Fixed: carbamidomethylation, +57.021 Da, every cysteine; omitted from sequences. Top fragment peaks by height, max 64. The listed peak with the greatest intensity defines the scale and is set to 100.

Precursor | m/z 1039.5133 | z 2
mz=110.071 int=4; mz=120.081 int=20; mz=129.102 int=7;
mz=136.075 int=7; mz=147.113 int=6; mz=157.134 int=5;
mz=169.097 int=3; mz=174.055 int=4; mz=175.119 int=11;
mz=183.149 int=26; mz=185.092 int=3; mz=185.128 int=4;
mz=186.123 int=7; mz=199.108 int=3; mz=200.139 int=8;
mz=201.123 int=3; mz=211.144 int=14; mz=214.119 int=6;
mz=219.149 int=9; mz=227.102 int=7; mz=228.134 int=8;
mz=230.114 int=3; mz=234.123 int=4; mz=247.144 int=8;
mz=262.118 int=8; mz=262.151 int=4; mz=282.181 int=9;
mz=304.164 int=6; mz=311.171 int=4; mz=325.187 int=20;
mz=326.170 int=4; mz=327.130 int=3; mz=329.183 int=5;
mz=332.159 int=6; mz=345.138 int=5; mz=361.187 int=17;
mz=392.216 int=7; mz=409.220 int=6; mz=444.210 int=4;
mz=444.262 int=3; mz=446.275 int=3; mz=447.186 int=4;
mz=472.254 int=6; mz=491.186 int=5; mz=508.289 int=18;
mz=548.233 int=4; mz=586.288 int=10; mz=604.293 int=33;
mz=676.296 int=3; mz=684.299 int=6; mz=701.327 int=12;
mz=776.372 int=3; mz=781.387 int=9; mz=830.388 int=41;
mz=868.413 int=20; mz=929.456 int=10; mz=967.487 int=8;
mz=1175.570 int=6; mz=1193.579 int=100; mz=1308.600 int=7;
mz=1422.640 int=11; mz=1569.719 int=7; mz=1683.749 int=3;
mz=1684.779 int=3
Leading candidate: ALPINFNDPEVSGTDVFSR, probability 99%
Mods: none
Share of listed intensity explained: 63%
Measured neutral mass: 2077.012 Da
Ion assignments: 120.081 = imm(F), 157.134 = a_2, 175.119 = y_1, 183.149 = LP-CO internal, 185.128 = b_2, 199.108 = PE-CO internal, 200.139 = IN-CO internal, 211.144 = LP internal, 219.149 = VF-CO internal, 227.102 = PE internal, 228.134 = IN internal, 234.123 = NF-CO internal, 247.144 = VF internal, 262.118 = NF internal, 262.151 = y_2, 282.181 = b_3, 325.187 = PIN internal, 326.170 = PEV internal, 327.130 = NDP internal, 409.220 = y_3, 472.254 = PINF internal, 491.186 = NFND internal, 508.289 = y_4, 701.327 = PINFND internal, 781.387 = y_7, 868.413 = y_8, 967.487 = y_9, 1175.570 = y_11-H2O, 1193.579 = y_11, 1308.600 = y_12, 1422.640 = y_13, 1569.719 = y_14, 1683.749 = y_15

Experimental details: The study's record names Spodoptera frugiperda and Trichoplusia ni. Experimental condition: strain: Sf21; material: cells; extract: tryptic peptides, high pH reversed-phase prefractionated; method: MaxQuant Andromeda peak list, HCD FTMS. The protease here was trypsin. Fragments with a clear isotope pattern were recalculated as singly charged ions.